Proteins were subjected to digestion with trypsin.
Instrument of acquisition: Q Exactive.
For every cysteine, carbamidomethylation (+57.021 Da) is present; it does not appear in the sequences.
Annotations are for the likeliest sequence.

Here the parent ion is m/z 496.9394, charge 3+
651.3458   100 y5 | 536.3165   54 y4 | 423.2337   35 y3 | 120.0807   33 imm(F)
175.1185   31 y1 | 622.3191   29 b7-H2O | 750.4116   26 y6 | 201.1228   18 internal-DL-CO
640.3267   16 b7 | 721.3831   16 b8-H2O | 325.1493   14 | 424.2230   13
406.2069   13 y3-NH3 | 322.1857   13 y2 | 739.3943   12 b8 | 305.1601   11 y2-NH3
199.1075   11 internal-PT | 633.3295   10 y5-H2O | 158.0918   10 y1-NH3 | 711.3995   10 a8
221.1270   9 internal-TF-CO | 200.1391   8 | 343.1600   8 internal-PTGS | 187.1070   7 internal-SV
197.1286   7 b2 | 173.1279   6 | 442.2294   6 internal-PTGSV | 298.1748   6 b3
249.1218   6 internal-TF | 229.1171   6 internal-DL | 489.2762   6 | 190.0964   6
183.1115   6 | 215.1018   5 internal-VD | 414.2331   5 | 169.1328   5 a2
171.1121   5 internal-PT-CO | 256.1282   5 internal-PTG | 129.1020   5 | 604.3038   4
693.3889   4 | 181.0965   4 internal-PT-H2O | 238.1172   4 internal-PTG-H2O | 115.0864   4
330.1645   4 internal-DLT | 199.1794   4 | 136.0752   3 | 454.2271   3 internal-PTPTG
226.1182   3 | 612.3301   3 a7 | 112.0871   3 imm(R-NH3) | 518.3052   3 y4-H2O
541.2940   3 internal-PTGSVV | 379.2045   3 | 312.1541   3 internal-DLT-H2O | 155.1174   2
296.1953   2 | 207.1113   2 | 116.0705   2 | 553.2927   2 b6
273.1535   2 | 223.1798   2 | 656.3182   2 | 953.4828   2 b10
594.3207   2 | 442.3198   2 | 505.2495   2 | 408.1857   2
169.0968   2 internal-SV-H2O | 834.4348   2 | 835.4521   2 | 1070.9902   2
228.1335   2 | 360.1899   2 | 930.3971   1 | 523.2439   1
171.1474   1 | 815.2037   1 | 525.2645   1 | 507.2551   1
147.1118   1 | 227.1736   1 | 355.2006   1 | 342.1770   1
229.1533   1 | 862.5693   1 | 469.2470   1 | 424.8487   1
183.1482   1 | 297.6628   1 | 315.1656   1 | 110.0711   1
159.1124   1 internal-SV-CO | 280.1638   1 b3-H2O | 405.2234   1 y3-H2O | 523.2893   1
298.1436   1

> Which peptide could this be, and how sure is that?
{"VPTPTGSVVDLTFR": "99%"}

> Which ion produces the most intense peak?
It is y5 at m/z 651.3458: the last 5 residues (DLTFR), charge 1+.